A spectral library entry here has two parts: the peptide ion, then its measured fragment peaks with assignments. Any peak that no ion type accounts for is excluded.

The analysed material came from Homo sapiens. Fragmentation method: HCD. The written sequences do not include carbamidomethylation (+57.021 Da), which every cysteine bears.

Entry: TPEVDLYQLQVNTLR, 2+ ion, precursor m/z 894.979
• mz:171.113 ab:10 = a2
• mz:175.119 ab:13 = y1
• mz:199.109 ab:32 = b2
• mz:227.103 ab:24 = int(PE)
• mz:310.140 ab:19 = b3-H2O
• mz:326.172 ab:26 = int(PEV)
• mz:328.152 ab:63 = b3
• mz:389.251 ab:7 = y3
• mz:399.227 ab:10 = a4
• mz:427.220 ab:22 = b4
• mz:441.200 ab:25 = int(PEVD)
• mz:503.294 ab:43 = y4
• mz:542.249 ab:56 = b5
• mz:554.288 ab:7 = int(PEVDL)
• mz:602.360 ab:23 = y5
• mz:627.337 ab:11 = a6
• mz:637.319 ab:10 = b6-H2O
• mz:655.332 ab:23 = b6
• mz:730.424 ab:61 = y6
• mz:818.397 ab:7 = b7
• mz:843.519 ab:49 = y7
• mz:954.545 ab:7 = y8-NH3
• mz:971.564 ab:90 = y8
• mz:1134.636 ab:100 = y9
• mz:1247.711 ab:45 = y10
• mz:1362.742 ab:96 = y11
• mz:1461.807 ab:37 = y12
• mz:1590.862 ab:10 = y13
• mz:1591.878 ab:12 = y13 isotope
Probability correct: 99%

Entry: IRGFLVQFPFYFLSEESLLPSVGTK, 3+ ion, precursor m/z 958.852
• mz:101.072 ab:7 = imm(Q)
• mz:102.055 ab:3 = imm(E)
• mz:120.081 ab:47 = imm(F)
• mz:129.103 ab:9 = y1-H2O
• mz:130.087 ab:4 = y1-NH3
• mz:136.076 ab:36 = imm(Y)
• mz:147.113 ab:9 = y1
• mz:157.097 ab:3 = int(VG)
• mz:167.082 ab:5 = int(PS-H2O)
• mz:183.113 ab:3 = int(LS-H2O)
• mz:185.092 ab:11 = int(PS)
• mz:189.087 ab:4 = int(SE-CO)
• mz:199.072 ab:5 = int(SE-H2O)
• mz:199.181 ab:6 = int(LL-CO)
• mz:201.123 ab:5 = int(LS)
• mz:217.082 ab:9 = int(SE)
• mz:217.134 ab:20 = int(FP-CO)
• mz:227.175 ab:5 = int(LL)
• mz:228.134 ab:7 = int(VQ)
• mz:233.165 ab:5 = int(FL-CO)
• mz:245.129 ab:21 = int(FP)
• mz:248.140 ab:3 = int(QF-CO)
• mz:248.160 ab:5 = y2
• mz:253.166 ab:3 = b2-NH3
• mz:259.093 ab:2 = int(EE)
• mz:261.160 ab:4 = int(FL)
• mz:266.150 ab:7 = int(PSV-H2O)
• mz:276.135 ab:3 = int(QF)
• mz:283.144 ab:7 = int(FY-CO)
• mz:284.161 ab:3 = int(PSV)
• mz:287.171 ab:3 = y3-H2O
• mz:305.182 ab:25 = y3
• mz:311.139 ab:6 = int(FY)
• mz:312.156 ab:5 = int(LSE-H2O)
• mz:328.114 ab:4 = int(SEE-H2O)
• mz:330.164 ab:3 = int(LSE)
• mz:341.182 ab:14 = int(PSVG)
• mz:346.124 ab:5 = int(SEE)
• mz:392.198 ab:4 = int(FPF)
• mz:404.251 ab:13 = y4
• mz:408.192 ab:12 = int(PFY)
• mz:424.220 ab:7 = int(YFL)
• mz:442.230 ab:3 = int(PSVGT)
• mz:459.210 ab:2 = int(LSEE)
• mz:473.272 ab:2 = y5-H2O
• mz:474.282 ab:3 = b4
• mz:481.285 ab:3 = b8++
• mz:491.283 ab:6 = y5
• mz:529.811 ab:3 = b9++
• mz:555.261 ab:7 = int(FPFY)
• mz:559.372 ab:3 = a5
• mz:570.325 ab:12 = y6-H2O
• mz:587.368 ab:7 = b5
• mz:588.336 ab:100 = y6
• mz:658.441 ab:6 = a6
• mz:668.345 ab:3 = int(PFYFL)
• mz:683.402 ab:3 = y7-H2O
• mz:684.876 ab:4 = b11++
• mz:686.435 ab:11 = b6
• mz:701.419 ab:23 = y7
• mz:786.500 ab:5 = a7
• mz:814.496 ab:30 = b7
• mz:901.536 ab:11 = y9
• mz:933.568 ab:20 = a8
• mz:961.562 ab:31 = b8
• mz:1030.578 ab:8 = y10
• mz:1141.616 ab:3 = y11-H2O
• mz:1159.624 ab:5 = y11
• mz:1177.692 ab:7 = a10
• mz:1205.685 ab:12 = b10
• mz:1246.651 ab:10 = y12
• mz:1340.754 ab:9 = a11
• mz:1359.727 ab:3 = y13
• mz:1368.747 ab:10 = b11
• mz:1487.816 ab:6 = a12
• mz:1515.817 ab:5 = b12
• mz:1516.825 ab:5 = b12 isotope
Probability correct: 99%

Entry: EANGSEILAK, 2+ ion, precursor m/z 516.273
• mz:129.102 ab:71 = y1-H2O
• mz:130.086 ab:37 = y1-NH3
• mz:144.077 ab:4 = int(NG-CO)
• mz:147.113 ab:74 = y1
• mz:172.071 ab:5 = int(NG)
• mz:173.092 ab:48 = a2
• mz:183.076 ab:60 = b2-H2O
• mz:186.087 ab:5 = int(AN)
• mz:200.139 ab:26 = y2-H2O
• mz:201.087 ab:12 = b2
• mz:201.123 ab:15 = y2-NH3
• mz:218.150 ab:100 = y2
• mz:227.176 ab:7 = int(IL)
• mz:243.133 ab:7 = int(EI)
• mz:297.120 ab:37 = b3-H2O
• mz:331.233 ab:86 = y3
• mz:354.141 ab:37 = b4-H2O
• mz:444.314 ab:50 = y4
• mz:573.360 ab:57 = y5
• mz:660.391 ab:38 = y6
• mz:699.406 ab:8 = y7-H2O
• mz:717.413 ab:66 = y7
• mz:831.451 ab:32 = y8
Probability correct: 99%

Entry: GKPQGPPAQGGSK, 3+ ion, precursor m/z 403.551
• mz:101.071 ab:8 = imm(Q)
• mz:129.102 ab:100 = y1-H2O
• mz:130.086 ab:10 = y1-NH3
• mz:147.113 ab:19 = y1
• mz:169.097 ab:8 = b2-NH3
• mz:186.124 ab:20 = b2
• mz:216.135 ab:3 = y2-H2O
• mz:226.119 ab:28 = b5-NH3++
• mz:229.622 ab:4 = y5-H2O++
• mz:234.145 ab:11 = y2
• mz:274.645 ab:9 = b6-NH3++
• mz:283.141 ab:20 = int(PQG)
• mz:283.157 ab:4 = b6++
• mz:283.176 ab:8 = b3
• mz:291.167 ab:11 = y3
• mz:297.156 ab:9 = int(PAQ)
• mz:323.172 ab:10 = b7-NH3++
• mz:348.188 ab:49 = y4
• mz:371.199 ab:9 = y8++
• mz:380.193 ab:3 = int(PQGP)
• mz:411.234 ab:4 = b4
• mz:451.230 ab:31 = b5-NH3
• mz:458.236 ab:16 = y5-H2O
• mz:459.219 ab:36 = y5-NH3
• mz:468.257 ab:36 = b5
• mz:476.246 ab:24 = y5
• mz:547.283 ab:37 = y6
• mz:565.310 ab:11 = b6
• mz:626.324 ab:3 = y7-H2O
• mz:627.310 ab:10 = y7-NH3
• mz:644.336 ab:86 = y7
• mz:733.397 ab:10 = b8
• mz:741.388 ab:8 = y8
• mz:798.411 ab:16 = y9
Probability correct: 99%